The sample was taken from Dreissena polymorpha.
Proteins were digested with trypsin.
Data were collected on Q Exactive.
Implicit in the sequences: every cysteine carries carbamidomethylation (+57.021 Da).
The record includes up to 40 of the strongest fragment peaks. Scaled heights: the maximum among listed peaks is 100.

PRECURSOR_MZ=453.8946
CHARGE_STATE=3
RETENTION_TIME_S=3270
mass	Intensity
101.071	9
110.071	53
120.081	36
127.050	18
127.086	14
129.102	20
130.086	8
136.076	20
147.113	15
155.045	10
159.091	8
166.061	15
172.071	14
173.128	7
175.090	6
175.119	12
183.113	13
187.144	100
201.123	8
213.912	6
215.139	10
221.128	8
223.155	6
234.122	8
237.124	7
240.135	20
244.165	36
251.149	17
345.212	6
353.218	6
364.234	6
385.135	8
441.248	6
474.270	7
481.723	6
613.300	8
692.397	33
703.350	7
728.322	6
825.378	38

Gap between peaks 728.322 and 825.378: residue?
A difference of 97.056 is observed; it matches proline (P), residue mass 97.053.

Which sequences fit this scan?
GNIIHPDGDFFK
Posterior probability: 99%

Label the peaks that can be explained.
110.071: imm. H, 120.081: imm. F, 129.102: y1-H2O, 130.086: y1-NH3, 147.113: y1, 155.045: b2-NH3, 172.071: b2, 221.128: y3++, 364.234: internal-IIH, 385.135: internal-PDGD, 441.248: y3, 481.723: y8++, 613.300: y5, 728.322: y6, 825.378: y7

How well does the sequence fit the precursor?
The theoretical value, m/z 453.8946, yields a relative error of +0.1 ppm.

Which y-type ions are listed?
y1, y3, y5, y6, y7 and y8.

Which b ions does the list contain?
b2.

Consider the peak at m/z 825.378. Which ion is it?
m/z 825.378 is y7: the last 7 residues (PDGDFFK), charge 1+.